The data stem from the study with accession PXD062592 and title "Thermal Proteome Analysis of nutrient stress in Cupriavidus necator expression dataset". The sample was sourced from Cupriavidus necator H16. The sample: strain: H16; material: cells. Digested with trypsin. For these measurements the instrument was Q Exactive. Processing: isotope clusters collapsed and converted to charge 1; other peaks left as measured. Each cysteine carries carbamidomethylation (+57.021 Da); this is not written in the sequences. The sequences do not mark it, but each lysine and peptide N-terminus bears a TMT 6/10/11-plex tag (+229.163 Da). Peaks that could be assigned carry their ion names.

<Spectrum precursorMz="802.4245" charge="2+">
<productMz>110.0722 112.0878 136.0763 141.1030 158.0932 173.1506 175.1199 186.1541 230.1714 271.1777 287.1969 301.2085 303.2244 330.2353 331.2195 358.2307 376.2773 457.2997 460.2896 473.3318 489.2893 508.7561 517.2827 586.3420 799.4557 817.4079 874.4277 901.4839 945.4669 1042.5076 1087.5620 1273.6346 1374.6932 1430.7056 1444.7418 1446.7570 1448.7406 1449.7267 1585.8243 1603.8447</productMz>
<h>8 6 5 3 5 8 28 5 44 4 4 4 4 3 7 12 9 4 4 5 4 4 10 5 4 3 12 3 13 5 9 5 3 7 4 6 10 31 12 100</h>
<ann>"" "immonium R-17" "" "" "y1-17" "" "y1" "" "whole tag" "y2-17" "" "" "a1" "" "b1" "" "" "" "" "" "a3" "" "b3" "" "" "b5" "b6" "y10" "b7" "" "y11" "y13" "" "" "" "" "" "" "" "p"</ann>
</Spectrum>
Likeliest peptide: TGEWNGAAASAALR
Match confidence: high, 99%
Modified residues: only the fixed ones | Precursor error: +1.7 ppm | Share of listed intensity explained: 61% | Bonds covered: 7 of 13 | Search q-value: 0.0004 | Protein: Methyl-accepting chemotaxis protein (mcp, Q0JZJ8) | Taxon: Cupriavidus necator